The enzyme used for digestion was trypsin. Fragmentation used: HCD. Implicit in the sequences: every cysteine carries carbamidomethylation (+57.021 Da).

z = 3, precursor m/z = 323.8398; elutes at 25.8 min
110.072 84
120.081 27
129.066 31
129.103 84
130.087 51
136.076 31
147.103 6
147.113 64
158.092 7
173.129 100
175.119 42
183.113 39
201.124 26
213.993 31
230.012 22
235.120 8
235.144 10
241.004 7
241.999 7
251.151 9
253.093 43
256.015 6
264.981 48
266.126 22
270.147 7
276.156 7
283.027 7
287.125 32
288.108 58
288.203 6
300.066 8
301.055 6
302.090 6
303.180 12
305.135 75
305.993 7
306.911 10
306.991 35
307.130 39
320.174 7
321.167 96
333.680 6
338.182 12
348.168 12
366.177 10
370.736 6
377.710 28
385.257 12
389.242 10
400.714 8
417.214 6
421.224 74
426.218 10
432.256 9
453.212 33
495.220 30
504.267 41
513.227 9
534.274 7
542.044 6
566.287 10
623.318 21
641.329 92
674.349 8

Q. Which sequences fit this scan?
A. GASLHDLEK
Reliability: very high
Other possibilities: none close

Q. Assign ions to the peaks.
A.
110.072 imm(H)
129.066 b2+
129.103 y1-H2O+
130.087 y1-NH3+
147.113 y1+
276.156 y2+
320.174 internal-SLH-H2O
321.167 y5++
338.182 internal-SLH
366.177 internal-LHD
377.710 y6++
389.242 y3+
421.224 y7++
453.212 internal-SLHD
495.220 internal-HDLE
504.267 y4+
623.318 y5-H2O+
641.329 y5+

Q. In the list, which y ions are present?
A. y1, y2, y3, y4, y5, y6 and y7.